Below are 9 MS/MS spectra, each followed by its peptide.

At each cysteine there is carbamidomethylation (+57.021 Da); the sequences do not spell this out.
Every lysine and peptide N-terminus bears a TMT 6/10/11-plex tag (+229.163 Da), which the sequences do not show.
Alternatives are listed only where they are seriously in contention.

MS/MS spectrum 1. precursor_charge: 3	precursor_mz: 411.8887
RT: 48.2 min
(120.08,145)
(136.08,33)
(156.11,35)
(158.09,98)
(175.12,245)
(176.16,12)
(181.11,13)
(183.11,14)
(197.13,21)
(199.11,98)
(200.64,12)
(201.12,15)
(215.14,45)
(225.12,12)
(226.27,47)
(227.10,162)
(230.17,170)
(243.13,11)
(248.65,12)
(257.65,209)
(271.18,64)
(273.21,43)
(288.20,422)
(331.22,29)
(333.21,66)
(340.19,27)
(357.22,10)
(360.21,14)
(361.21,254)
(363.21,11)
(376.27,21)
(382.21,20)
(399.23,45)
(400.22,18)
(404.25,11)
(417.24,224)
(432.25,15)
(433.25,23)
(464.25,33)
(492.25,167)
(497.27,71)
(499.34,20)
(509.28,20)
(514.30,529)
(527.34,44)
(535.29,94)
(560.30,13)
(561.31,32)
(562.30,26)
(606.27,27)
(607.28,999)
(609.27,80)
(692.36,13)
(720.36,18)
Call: MMDIPEIR
ID confidence: secure
Mods: only the fixed ones
Monoisotopic mass: 1232.6460 Da
Matched intensity: 81%
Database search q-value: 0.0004
Peaks accounted for: {"607.28": "b3", "514.30": "y4", "288.20": "y2", "361.21": "b1", "175.12": "y1", "417.24": "y3", "257.65": "y4^2", "230.17": "cleaved tag", "492.25": "b2", "227.10": "PE internal", "158.09": "y1-NH3", "199.11": "PE-CO internal", "497.27": "y4-NH3", "333.21": "a1", "271.18": "y2-NH3", "215.14": "EI-CO internal", "399.23": "y3-H2O", "464.25": "a2", "340.19": "IPE internal", "720.36": "b4", "692.36": "a4", "248.65": "y4-H2O^2", "225.12": "EI-H2O internal", "243.13": "EI internal"}

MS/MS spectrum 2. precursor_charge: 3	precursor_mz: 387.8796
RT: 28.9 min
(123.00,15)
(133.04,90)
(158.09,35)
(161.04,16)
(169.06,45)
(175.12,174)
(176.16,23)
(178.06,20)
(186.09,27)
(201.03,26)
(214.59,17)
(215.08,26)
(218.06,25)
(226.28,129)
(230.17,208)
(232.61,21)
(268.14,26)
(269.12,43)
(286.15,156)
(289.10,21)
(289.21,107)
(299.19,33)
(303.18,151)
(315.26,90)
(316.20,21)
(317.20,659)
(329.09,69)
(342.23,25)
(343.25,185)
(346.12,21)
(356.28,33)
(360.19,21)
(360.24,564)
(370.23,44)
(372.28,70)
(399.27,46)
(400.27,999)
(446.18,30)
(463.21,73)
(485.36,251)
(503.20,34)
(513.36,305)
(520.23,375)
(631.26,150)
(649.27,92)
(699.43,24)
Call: LGLEGCQR
ID confidence: secure
Mods: only the fixed ones
Monoisotopic mass: 1160.6175 Da
Matched intensity: 63%
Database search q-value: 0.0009
Peaks accounted for: {"400.27": "b2", "520.23": "y4", "513.36": "b3", "485.36": "a3", "230.17": "cleaved tag", "343.25": "b1", "175.12": "y1", "286.15": "y2-NH3", "303.18": "y2", "631.26": "y5-H2O", "649.27": "y5", "133.04": "Imm-C(cam)", "315.26": "a1", "463.21": "y3", "372.28": "a2", "158.09": "y1-NH3", "503.20": "y4-NH3", "446.18": "y3-NH3", "218.06": "GC internal", "699.43": "b5", "289.10": "CQ internal", "346.12": "GCQ internal"}

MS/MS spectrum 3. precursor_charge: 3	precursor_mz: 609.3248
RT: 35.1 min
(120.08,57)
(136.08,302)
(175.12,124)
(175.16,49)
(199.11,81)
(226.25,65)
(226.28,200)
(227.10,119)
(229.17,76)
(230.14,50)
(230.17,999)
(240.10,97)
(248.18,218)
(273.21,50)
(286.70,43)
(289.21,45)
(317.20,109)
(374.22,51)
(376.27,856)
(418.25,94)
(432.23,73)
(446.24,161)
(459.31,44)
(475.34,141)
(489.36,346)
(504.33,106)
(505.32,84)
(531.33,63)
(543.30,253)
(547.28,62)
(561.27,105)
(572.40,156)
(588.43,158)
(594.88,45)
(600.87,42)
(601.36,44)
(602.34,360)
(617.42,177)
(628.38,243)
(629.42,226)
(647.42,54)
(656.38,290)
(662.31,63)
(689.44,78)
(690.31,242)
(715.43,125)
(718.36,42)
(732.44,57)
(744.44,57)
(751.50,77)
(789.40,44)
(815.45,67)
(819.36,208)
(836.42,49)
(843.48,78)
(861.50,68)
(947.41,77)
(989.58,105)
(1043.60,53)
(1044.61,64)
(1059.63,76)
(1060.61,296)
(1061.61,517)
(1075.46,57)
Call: SDEEEQQYVIK
ID confidence: secure
Mods: only the fixed ones
Monoisotopic mass: 1824.9511 Da
Matched intensity: 38%
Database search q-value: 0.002
Peaks accounted for: {"230.17": "cleaved tag", "376.27": "y1", "489.36": "y2", "136.08": "Imm-Y", "690.31": "b4", "819.36": "b5", "588.43": "y3", "317.20": "b1", "561.27": "b3", "751.50": "y4", "947.41": "b6", "432.23": "b2", "289.21": "a1"}

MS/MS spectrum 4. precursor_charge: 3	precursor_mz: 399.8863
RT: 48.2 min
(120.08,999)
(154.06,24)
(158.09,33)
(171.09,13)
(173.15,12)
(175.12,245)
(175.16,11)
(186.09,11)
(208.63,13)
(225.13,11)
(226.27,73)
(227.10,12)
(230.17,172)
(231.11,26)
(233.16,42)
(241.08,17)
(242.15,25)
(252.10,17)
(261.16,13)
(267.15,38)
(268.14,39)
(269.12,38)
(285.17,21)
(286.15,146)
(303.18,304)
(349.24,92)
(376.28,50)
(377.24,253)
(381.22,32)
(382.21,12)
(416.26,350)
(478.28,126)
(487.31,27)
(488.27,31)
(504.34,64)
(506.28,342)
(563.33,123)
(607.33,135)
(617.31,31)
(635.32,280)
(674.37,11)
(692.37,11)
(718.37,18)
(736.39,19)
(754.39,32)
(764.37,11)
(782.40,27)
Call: FEEFLQR
ID confidence: secure
Mods: only the fixed ones
Monoisotopic mass: 1196.6393 Da
Matched intensity: 84%
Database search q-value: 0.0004
Peaks accounted for: {"120.08": "Imm-F", "416.26": "y3", "506.28": "b2", "303.18": "y2", "635.32": "b3", "377.24": "b1", "175.12": "y1", "230.17": "cleaved tag", "286.15": "y2-NH3", "607.33": "a3", "478.28": "a2", "563.33": "y4", "349.24": "a1", "158.09": "y1-NH3", "617.31": "b3-H2O", "488.27": "b2-H2O", "242.15": "LQ internal", "285.17": "y2-H2O", "208.63": "y3^2", "692.37": "y5", "674.37": "y5-H2O"}

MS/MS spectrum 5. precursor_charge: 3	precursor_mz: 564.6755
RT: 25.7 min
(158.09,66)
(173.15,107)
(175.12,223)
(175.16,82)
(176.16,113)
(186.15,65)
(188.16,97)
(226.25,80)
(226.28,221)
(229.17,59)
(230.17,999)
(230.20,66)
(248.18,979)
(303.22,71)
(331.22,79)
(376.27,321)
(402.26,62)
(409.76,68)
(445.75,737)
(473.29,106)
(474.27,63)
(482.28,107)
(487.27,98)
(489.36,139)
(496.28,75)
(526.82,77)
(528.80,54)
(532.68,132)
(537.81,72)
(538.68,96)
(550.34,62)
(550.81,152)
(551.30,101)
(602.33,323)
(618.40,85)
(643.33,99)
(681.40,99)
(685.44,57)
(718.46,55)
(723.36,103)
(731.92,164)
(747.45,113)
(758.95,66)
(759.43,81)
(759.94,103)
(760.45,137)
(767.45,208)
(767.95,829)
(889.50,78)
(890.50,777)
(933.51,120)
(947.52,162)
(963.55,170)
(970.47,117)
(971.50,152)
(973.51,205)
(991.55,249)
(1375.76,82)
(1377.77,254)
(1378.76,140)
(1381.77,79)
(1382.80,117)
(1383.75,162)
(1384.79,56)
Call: TAKGEEEIK
ID confidence: probable
Mods: only the fixed ones
Monoisotopic mass: 1691.0074 Da
Matched intensity: 23%
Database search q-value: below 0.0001
Peaks accounted for: {"230.17": "cleaved tag", "602.33": "b7^2", "376.27": "y1", "489.36": "y2", "933.51": "y6", "747.45": "y4", "473.29": "b5^2", "681.40": "y8^2", "618.40": "y3", "331.22": "b1", "537.81": "b6^2", "303.22": "a1", "402.26": "b2"}

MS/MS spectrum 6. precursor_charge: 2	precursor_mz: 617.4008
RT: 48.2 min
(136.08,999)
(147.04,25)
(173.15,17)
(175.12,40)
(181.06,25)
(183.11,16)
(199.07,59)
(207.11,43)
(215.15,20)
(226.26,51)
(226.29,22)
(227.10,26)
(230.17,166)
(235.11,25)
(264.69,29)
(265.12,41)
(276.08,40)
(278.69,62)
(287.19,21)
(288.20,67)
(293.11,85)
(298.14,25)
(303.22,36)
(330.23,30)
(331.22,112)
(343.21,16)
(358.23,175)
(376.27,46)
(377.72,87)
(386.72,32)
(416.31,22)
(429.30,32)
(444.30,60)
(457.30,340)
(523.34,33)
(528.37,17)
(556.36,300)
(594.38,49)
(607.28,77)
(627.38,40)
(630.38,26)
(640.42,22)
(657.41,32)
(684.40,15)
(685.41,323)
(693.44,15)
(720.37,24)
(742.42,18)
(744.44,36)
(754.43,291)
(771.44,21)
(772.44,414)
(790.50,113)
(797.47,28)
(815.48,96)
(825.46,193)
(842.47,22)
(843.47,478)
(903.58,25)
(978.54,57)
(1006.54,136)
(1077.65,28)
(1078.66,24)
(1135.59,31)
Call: TLPVAFK
ID confidence: probable
Mods: only the fixed ones
Monoisotopic mass: 1232.7898 Da
Matched intensity: 12%
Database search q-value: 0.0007
Peaks accounted for: {"230.17": "cleaved tag", "790.50": "y5", "331.22": "b1", "444.30": "b2", "594.38": "y3", "376.27": "y1", "303.22": "a1", "523.34": "y2", "903.58": "y6", "416.31": "a2", "640.42": "b4", "693.44": "y4"}

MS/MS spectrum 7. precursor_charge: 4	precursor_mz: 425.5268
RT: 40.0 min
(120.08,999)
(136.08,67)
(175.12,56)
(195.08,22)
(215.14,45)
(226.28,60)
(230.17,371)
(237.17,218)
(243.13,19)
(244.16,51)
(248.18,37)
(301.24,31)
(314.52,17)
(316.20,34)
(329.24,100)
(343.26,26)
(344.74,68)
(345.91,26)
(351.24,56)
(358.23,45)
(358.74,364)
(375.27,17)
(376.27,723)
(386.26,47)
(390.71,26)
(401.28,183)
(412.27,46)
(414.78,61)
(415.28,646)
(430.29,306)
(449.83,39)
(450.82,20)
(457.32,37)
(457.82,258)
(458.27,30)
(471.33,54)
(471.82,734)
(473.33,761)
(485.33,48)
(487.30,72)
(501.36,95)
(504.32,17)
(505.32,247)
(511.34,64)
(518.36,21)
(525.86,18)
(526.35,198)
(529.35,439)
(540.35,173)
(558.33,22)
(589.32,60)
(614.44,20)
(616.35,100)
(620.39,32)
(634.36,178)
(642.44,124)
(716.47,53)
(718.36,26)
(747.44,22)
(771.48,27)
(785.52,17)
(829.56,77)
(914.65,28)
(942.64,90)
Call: KEILHFPK
ID confidence: secure
Mods: only the fixed ones
Monoisotopic mass: 1698.0801 Da
Matched intensity: 59%
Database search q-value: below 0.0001
Peaks accounted for: {"120.08": "Imm-F", "473.33": "y2", "471.82": "b4^2", "376.27": "y1", "415.28": "b3^2", "230.17": "cleaved tag", "358.74": "b2^2", "237.17": "y2^2", "540.35": "b5^2", "942.64": "b4", "829.56": "b3", "716.47": "b2", "215.14": "EI-CO internal", "620.39": "y3", "243.13": "EI internal"}

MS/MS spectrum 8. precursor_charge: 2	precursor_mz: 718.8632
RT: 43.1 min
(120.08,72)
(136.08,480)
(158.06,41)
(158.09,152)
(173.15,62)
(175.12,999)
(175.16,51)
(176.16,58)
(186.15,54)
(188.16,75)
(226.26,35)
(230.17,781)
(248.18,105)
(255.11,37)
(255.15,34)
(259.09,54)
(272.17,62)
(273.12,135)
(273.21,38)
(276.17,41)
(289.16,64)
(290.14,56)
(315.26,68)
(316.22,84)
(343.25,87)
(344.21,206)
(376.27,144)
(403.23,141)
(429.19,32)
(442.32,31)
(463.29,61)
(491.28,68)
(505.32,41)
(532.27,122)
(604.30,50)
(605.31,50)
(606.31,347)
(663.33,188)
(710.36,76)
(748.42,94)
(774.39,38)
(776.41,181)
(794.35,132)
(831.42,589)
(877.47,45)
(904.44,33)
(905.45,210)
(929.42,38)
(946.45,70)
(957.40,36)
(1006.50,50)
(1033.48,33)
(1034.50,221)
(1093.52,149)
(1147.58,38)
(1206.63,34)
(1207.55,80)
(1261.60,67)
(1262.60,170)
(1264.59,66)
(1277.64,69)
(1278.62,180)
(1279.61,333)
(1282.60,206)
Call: NFDGLEEIDR
ID confidence: secure
Mods: only the fixed ones
Monoisotopic mass: 1435.7146 Da
Matched intensity: 64%
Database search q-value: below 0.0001
Peaks accounted for: {"175.12": "y1", "230.17": "cleaved tag", "831.42": "y7", "606.31": "b3", "1034.50": "b7", "905.45": "b6", "344.21": "b1", "663.33": "b4", "776.41": "b5", "1262.60": "b9", "158.09": "y1-NH3", "1093.52": "y9", "403.23": "y3", "273.12": "y2-NH3", "532.27": "y4", "748.42": "a5", "316.22": "a1", "710.36": "precursor-NH3^2", "120.08": "Imm-F", "946.45": "y8", "491.28": "b2", "463.29": "a2", "290.14": "y2", "259.09": "EE internal", "1006.50": "a7", "774.39": "y6", "929.42": "y8-NH3", "1147.58": "b8", "429.19": "GLEE internal"}

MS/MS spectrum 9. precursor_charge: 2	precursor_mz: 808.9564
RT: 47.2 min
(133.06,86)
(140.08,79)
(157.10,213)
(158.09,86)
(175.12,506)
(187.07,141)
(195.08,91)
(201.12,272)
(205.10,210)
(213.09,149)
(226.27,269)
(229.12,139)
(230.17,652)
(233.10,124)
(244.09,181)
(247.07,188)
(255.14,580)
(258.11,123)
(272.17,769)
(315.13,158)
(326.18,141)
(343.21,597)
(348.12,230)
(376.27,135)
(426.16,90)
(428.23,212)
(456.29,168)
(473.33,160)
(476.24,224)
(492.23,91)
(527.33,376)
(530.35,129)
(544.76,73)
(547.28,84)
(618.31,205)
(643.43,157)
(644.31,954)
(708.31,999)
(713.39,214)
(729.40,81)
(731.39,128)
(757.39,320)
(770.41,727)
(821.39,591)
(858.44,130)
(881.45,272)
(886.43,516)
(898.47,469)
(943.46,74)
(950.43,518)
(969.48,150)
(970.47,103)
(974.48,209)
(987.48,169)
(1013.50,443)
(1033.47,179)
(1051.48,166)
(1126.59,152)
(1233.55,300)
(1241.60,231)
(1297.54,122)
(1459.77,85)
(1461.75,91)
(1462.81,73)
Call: MDAAIQDLGPK
ID confidence: probable
Mods: only the fixed ones
Monoisotopic mass: 1615.9009 Da
Matched intensity: 15%
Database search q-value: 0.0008
Peaks accounted for: {"230.17": "cleaved tag", "476.24": "b2", "713.39": "b5-H2O", "974.48": "b7", "618.31": "b4", "473.33": "y2", "643.43": "y4", "1126.59": "b9-H2O", "376.27": "y1", "530.35": "y3", "731.39": "b5", "547.28": "b3"}

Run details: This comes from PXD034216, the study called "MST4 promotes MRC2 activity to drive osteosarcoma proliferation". Sample species: Homo sapiens. Experimental condition: strain: SaOS-2; material: osteosarcoma cells; tmt mix: MST4 overexpression and empty vector control, three replicates each. The proteins were cleaved with trypsin. Tandem mass spectra were obtained on Orbitrap Fusion by means of HCD fragmentation.